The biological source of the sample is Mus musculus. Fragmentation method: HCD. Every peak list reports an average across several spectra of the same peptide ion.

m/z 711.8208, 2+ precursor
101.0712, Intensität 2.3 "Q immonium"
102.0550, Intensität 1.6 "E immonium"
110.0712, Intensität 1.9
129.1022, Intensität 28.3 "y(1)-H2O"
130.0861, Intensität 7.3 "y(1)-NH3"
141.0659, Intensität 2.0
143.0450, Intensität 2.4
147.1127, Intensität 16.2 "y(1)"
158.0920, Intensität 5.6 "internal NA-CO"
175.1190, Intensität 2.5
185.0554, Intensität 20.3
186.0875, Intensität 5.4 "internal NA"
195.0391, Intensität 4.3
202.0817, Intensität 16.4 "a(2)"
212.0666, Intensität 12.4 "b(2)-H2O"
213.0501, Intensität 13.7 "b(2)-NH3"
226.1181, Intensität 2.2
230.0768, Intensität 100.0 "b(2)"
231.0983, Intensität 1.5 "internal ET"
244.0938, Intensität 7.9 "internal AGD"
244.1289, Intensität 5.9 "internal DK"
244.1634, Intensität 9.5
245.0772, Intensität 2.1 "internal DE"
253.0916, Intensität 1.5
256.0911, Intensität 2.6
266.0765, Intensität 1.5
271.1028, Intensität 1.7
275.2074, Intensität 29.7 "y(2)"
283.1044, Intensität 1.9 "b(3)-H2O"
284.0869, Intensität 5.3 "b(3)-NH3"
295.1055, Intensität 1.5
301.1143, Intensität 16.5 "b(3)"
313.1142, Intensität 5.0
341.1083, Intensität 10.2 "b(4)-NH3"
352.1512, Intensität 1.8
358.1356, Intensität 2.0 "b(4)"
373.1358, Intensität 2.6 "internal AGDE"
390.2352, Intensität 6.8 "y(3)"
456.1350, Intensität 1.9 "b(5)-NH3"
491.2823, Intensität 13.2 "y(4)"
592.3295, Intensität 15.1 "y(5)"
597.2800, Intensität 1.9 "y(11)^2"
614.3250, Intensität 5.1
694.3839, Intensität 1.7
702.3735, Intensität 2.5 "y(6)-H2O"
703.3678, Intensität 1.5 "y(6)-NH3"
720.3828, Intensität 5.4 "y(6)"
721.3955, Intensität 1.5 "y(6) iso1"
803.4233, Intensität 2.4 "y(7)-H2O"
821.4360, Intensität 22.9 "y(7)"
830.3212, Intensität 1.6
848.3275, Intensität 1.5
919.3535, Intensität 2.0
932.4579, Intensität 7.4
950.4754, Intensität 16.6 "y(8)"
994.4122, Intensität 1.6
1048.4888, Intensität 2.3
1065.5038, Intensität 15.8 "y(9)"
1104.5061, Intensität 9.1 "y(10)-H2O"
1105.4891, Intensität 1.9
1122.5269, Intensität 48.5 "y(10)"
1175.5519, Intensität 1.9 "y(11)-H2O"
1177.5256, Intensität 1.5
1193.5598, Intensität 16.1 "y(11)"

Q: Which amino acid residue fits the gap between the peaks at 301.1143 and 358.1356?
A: The residue mass of glycine (G) is 57.0215, which matches the gap of 57.0213.

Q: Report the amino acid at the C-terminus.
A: K, that is, lysine.

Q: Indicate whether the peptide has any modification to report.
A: No reportable modification.

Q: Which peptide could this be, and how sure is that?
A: DNAGDETQTTDKK (99%)